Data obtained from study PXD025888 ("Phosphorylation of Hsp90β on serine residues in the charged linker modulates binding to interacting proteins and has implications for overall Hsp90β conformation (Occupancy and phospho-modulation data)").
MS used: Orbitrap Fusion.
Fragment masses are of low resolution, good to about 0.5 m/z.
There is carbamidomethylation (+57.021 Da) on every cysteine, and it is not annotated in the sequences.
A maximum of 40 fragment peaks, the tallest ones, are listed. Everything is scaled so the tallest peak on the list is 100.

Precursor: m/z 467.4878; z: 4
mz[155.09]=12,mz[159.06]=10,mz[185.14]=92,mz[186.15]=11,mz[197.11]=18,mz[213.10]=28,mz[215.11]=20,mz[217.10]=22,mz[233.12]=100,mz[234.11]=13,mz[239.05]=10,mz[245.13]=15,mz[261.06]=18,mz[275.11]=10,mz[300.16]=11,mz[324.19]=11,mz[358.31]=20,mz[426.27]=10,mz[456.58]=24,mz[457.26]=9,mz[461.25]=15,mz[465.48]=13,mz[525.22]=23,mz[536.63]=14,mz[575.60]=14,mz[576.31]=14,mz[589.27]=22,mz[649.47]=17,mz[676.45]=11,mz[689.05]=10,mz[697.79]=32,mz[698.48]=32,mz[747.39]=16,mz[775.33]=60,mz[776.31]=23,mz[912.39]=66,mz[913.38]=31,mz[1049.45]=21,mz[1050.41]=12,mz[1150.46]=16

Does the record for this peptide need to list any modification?
Yes, this peptide carries a heavy SILAC label on R14.

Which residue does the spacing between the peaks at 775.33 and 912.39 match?
Subtraction gives 137.06, which matches the residue mass of histidine (H) (137.06).

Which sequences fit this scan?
{"VLPYPFTHHWQFER(+10)": "99%"}

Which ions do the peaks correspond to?
159.06 imm(W), 185.14 y1 or a2, 213.10 b2, 456.58 y6(2+), 461.25 y3, 465.48 y10(3+), 525.22 y7(2+), 575.60 y8(2+), 589.27 y4, 649.47 y9(2+), 697.79 y10(2+), 775.33 y5, 776.31 y5 iso1, 912.39 y6, 913.38 y6 iso1, 1049.45 y7, 1050.41 y7 iso1, 1150.46 y8

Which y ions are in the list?
y3, y4, y5, y6, y7, y8, y9 and y10.

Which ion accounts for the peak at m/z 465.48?
The peak at m/z 465.48 is assigned to y10(3+), which represents the last 10 residues (PFTHHWQFER), charge 3+.

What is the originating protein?
U3 small nucleolar RNA-associated protein 14 homolog A (UTP14A, Q9BVJ6), residues 684 to 697.

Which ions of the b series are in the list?
b2.